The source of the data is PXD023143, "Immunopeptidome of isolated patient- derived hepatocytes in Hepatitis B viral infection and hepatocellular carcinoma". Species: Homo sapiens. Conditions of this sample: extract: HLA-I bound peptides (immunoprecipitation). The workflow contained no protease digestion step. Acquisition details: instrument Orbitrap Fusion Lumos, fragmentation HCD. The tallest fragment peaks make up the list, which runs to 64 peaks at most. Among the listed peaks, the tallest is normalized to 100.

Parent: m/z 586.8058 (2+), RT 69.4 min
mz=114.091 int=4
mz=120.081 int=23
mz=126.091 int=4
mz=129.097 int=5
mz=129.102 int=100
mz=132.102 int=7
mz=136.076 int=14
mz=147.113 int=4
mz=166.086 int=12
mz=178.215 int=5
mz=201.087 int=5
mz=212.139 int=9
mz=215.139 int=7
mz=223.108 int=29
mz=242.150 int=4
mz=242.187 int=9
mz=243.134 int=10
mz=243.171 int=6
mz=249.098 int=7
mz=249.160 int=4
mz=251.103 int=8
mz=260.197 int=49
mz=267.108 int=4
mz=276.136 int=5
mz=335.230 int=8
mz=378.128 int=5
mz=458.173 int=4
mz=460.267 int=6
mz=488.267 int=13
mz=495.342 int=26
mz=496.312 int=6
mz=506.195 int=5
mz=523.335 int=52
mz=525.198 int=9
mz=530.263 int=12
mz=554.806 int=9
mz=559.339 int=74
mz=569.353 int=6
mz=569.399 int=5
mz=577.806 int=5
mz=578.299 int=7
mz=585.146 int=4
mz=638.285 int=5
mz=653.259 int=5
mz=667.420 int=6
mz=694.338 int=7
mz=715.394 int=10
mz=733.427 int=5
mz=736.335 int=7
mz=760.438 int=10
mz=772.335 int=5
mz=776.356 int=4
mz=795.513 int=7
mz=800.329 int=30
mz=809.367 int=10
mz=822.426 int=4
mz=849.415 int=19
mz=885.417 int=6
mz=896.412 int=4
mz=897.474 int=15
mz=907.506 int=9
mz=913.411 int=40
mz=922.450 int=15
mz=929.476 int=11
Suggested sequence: M(+15.99)KDDFFIKI
ID confidence: high, 99%
Mods: oxidation on M1
Molecular formula: C55H85N11O15S
Error: +2.0 ppm
Bond coverage: 6 of 8
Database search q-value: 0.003
From protein: Phosphatidylinositol transfer protein beta isoform (PITPNB, P48739)
Fragment annotation: y(1)-H2O (114.091), immonium F (120.081), y(1) (132.102), b(2)-CH4SO (212.139), y(2)-H2O (242.187), y(2)-NH3 (243.171), y(2) (260.197), b(2) (276.136), int DDF (378.128), b(4) (506.195), int DDFF (525.198), precursor-CH4SO²⁺ (554.806), b(5) (653.259), y(5) (667.420), b(6)-CH4SO (736.335), a(6) (772.335), b(6) (800.329), b(7)-CH4SO (849.415), a(7) (885.417), y(7) (897.474), b(7) (913.411)